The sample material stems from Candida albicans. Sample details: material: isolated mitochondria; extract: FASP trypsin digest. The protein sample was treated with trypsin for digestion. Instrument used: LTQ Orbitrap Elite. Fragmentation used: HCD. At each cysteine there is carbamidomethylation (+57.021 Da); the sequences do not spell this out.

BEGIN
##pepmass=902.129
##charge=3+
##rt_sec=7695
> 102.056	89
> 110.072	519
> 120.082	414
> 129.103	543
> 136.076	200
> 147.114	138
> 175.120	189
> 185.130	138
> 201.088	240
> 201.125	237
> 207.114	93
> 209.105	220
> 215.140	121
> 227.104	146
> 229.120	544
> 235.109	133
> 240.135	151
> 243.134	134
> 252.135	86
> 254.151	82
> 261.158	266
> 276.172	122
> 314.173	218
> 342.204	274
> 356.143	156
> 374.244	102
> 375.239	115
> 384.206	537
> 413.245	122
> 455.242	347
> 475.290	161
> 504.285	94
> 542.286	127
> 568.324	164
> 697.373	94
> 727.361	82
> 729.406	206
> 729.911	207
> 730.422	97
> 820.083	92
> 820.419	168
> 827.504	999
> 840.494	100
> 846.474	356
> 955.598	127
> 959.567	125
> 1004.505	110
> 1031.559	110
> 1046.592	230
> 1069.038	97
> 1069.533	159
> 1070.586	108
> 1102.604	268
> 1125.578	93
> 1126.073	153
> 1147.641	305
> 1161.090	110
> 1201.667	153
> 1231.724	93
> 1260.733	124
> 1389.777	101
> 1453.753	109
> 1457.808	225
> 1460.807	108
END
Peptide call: VFHAIESGDFGSPEEFKPLIESIR - 90%
PTMs: none
Formula: C124H186N30O38
Calculated monoisotopic mass: 2703.3544 Da
Matched intensity: 45%
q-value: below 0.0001
Protein match: Alpha-1,4 glucan phosphorylase (GPH1, A0A1D8PQQ3)
Marked peaks:
102.056 immonium E
110.072 immonium H
120.082 immonium F
175.120 y1
314.173 int. AIE
375.239 y3
384.206 b3
455.242 b4
504.285 y4
568.324 b5
697.373 b6
729.406 y12++
729.911 y12++ M+1
820.083 y22+++
820.419 y22+++ M+1
827.504 y7
955.598 y8
1004.505 y18++
1069.038 y19++
1069.533 y19++ M+1
1125.578 y20++
1126.073 y20++ M+1
1161.090 y21++
1231.724 y10
1457.808 y12